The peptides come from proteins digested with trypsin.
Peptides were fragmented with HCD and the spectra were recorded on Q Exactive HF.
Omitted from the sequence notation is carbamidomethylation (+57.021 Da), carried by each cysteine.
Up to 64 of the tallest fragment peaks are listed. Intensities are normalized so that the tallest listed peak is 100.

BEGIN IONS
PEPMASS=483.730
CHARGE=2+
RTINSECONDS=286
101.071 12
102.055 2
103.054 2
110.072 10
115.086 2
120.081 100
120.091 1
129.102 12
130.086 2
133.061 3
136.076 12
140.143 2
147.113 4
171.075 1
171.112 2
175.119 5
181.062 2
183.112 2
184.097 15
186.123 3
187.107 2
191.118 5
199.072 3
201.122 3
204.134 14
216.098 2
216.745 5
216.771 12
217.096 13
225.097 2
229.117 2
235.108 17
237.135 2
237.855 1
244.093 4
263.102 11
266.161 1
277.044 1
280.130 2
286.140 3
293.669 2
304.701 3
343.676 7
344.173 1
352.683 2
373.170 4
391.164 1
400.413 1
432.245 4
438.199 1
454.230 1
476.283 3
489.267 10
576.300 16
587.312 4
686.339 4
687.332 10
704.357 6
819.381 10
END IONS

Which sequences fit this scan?
* FDQSGK[Succinyl]GK (very high)

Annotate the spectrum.
101.071 is immonium Q, 120.081 is immonium F, 129.102 is y1-H2O, 130.086 is y1-NH3, 147.113 is y1, 186.123 is y2-H2O, 187.107 is y2-NH3, 204.134 is y2, 216.098 is int. QS, 235.108 is a2, 244.093 is int. DQ, 263.102 is b2, 286.140 is int. GK[Succinyl], 343.676 is y6-H2O++, 352.683 is y6++, 373.170 is int. SGK[Succinyl], 391.164 is b3, 432.245 is y3, 489.267 is y4, 576.300 is y5, 687.332 is y6-NH3, 704.357 is y6, 819.381 is y7